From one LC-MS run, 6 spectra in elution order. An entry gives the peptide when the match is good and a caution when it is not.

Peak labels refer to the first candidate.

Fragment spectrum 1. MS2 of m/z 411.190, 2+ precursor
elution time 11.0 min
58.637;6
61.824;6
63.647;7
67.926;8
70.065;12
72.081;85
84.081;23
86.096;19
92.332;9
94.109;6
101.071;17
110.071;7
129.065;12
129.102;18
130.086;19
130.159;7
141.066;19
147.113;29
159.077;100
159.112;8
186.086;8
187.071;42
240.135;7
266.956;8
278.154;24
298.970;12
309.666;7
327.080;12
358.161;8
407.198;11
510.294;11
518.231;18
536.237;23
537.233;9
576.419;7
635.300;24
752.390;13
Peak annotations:
159.077 → a2
72.081 → Imm-V
187.071 → b2
147.113 → y1
278.154 → y2
635.300 → y5
536.237 → y4
84.081 → Imm-K-NH3
130.086 → y1-NH3
129.102 → y1-H2O
518.231 → y4-H2O
407.198 → y3
358.161 → internal VEE
Proposed peptide: DAVEEMK 99%
PTMs: none
Elemental formula: C33H56N8O14S
Bonds covered: 5 of 6

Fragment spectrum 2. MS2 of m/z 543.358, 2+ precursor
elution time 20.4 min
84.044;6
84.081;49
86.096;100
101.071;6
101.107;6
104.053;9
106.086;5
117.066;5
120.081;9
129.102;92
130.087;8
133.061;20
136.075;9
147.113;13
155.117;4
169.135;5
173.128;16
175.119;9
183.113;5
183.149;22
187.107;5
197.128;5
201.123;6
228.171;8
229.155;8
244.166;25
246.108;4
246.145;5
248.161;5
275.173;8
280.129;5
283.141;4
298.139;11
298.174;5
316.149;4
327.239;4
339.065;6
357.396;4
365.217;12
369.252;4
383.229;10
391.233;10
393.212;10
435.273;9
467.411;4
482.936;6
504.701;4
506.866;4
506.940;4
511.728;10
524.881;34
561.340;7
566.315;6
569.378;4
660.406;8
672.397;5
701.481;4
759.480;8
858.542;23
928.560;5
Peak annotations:
86.096 → Imm-L/I
129.102 → y1-H2O
84.081 → Imm-K-NH3
244.166 → y2
858.542 → y8
147.113 → y1
391.233 → y3
120.081 → Imm-F
759.480 → y7
660.406 → y6
130.087 → y1-NH3
228.171 → b2
561.340 → y5
101.107 → a1
327.239 → b3
369.252 → internal VVGI
Proposed peptide: KVVVVGIFPK 99%
PTMs: none
Elemental formula: C54H92N12O11
Bonds covered: 7 of 9

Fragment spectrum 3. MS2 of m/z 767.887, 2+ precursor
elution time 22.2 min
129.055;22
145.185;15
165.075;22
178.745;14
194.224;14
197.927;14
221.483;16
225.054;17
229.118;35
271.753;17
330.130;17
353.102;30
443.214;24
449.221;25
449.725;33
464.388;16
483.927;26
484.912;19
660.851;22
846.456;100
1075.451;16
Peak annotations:
846.456 → y8
229.118 → b2
443.214 → b4
330.130 → internal DVD
Proposed peptide: LDVDVM(ox)PSVSEISK 60%

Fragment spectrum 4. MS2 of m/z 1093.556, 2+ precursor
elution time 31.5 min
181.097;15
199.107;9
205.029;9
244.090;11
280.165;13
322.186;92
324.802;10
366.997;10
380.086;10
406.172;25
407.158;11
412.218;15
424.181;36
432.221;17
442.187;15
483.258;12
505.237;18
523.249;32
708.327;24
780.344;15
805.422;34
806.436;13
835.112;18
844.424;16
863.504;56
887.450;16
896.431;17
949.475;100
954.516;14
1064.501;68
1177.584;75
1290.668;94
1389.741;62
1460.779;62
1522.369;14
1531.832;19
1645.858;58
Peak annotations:
949.475 → y9
1290.668 → y12
322.186 → y2
1177.584 → y11
1064.501 → y10
1389.741 → y13
1460.779 → y14
1645.858 → y16
424.181 → b4-H2O
805.422 → y7
523.249 → b5-H2O
708.327 → b7-H2O
1531.832 → y15
181.097 → internal PT-H2O
412.218 → internal NPTV
780.344 → b8-NH3
442.187 → b4
483.258 → internal PTVNA
244.090 → b2
199.107 → internal PT
Proposed peptide: ENPTVNAAVILDGSPVTADFR 99%
PTMs: none
Elemental formula: C95H152N26O33
Bonds covered: 12 of 20
From protein: Protease inhibitor (At2g38870, Q9ZV18)
Protein positions: 29-49

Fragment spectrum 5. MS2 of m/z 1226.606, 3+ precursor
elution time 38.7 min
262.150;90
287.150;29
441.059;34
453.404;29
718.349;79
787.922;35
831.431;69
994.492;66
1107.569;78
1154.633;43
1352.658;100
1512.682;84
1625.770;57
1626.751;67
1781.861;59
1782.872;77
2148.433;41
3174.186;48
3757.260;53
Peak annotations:
1352.658 → y13
262.150 → y2
1512.682 → y14
718.349 → y7
1107.569 → y10
1782.872 → y17 13C
831.431 → y8
994.492 → y9
1781.861 → y17
1625.770 → y15
287.150 → a2
Proposed peptide: QWPTKPQIAAVGSC(cam)C(cam)LVGVIC(cam)GGMLYIANVGDSR 90%
PTMs: carbamidomethylation on C14, carbamidomethylation on C15 and carbamidomethylation on C21
Elemental formula: C159H257N45O47S4
Bonds covered: 9 of 33

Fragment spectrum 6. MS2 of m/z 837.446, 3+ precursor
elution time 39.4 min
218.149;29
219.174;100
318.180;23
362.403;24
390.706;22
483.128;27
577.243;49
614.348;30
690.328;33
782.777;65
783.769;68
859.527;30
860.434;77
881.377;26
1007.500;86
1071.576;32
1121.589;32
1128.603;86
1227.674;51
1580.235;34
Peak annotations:
1128.603 → b10
1007.500 → y9
860.434 → y8
1227.674 → b11
577.243 → y5
690.328 → y6
614.348 → b11++
218.149 → y2
318.180 → internal LFG
Proposed peptide: GTPLRPTYIEVYLFGLLDEDAK 90%
PTMs: none
Elemental formula: C117H180N26O35
Bonds covered: 7 of 21

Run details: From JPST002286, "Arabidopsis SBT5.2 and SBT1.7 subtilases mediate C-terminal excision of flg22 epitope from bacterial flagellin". The study sought Arabidopsis apoplastic proteases that cleave bacterial flagellin at the C-terminus of the flg22 epitope. Proteins secreted into submerged culture medium were separated by native two-dimensional electrophoresis, active gel pieces were found with a fluorescence-quenching substrate and identified by in-gel digestion proteomics. Flagellin digests made with medium from wild-type and subtilase mutant plants were compared, and the leaf apoplast proteome was compared with the submerged culture medium proteome. Apoplastic fluid or o-chlorophenol-extracted culture medium proteins (or gel pieces) reduced with TCEP, alkylated, Lys-C/trypsin digested, C18 desalted; flagellin digests extracted without trypsin. Nano-LC C18, Q Exactive DDA, HCD top10. Recorded for this sample: organism: Arabidopsis thaliana; strain: Columbia; material: native 2D gel piece of submerged culture medium; genotype: wild type; medium: B5 liquid medium with 1% sucrose; extract: in-gel Lys-C/trypsin digest. Enzymatic digestion was performed using trypsin. Mass spectrometer Q Exactive, fragmentation HCD.